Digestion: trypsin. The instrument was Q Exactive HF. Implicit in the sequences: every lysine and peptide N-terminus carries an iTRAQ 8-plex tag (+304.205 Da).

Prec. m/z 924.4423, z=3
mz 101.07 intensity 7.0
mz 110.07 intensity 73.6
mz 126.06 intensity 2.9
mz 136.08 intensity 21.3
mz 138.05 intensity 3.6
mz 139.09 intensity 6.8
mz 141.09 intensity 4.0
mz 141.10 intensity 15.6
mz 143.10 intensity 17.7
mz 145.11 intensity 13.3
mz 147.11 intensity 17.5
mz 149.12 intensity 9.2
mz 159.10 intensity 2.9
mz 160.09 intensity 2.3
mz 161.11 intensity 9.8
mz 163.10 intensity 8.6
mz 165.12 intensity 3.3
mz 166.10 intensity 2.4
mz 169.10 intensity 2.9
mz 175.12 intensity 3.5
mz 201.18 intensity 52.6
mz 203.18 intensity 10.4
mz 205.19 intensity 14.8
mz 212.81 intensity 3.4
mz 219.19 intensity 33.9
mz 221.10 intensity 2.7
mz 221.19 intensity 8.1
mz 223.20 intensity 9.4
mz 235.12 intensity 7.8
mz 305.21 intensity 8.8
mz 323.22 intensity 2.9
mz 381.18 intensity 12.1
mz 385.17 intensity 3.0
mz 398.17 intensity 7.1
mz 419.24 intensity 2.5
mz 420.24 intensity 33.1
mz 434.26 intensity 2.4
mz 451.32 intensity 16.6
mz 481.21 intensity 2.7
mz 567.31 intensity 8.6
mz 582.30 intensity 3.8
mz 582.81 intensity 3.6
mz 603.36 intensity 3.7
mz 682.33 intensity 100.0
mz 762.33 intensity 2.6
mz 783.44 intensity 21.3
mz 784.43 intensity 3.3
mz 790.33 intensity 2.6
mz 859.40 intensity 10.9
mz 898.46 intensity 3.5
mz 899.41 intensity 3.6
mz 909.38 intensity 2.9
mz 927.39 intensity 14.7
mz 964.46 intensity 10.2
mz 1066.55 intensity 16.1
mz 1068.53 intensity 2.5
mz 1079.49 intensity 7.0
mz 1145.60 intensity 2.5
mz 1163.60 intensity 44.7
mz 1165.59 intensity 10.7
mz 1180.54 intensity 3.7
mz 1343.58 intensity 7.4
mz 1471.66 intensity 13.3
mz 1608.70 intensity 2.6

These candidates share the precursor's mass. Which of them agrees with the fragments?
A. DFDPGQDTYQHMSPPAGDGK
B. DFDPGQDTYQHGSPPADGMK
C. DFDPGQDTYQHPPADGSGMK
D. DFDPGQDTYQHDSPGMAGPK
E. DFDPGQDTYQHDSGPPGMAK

Which one? C, DFDPGQDTYQHPPADGSGMK.

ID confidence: 0.99
Peak annotations:
b3 682.33
immonium H 110.07
y9 1163.60
b1 420.24
immonium Y 136.08
y5 783.44
y1 451.32
y8 1066.55
PA-CO internal 141.10
b10 1471.66
PPAD internal 381.18
b6 964.46
whole tag 305.21
b2 567.31
HP internal 235.12
b9 1343.58
DPGQ internal 398.17
b7 1079.49
immonium Q 101.07
y9++ 582.30
b8 1180.54
y6 898.46
PA internal 169.10
b11 1608.70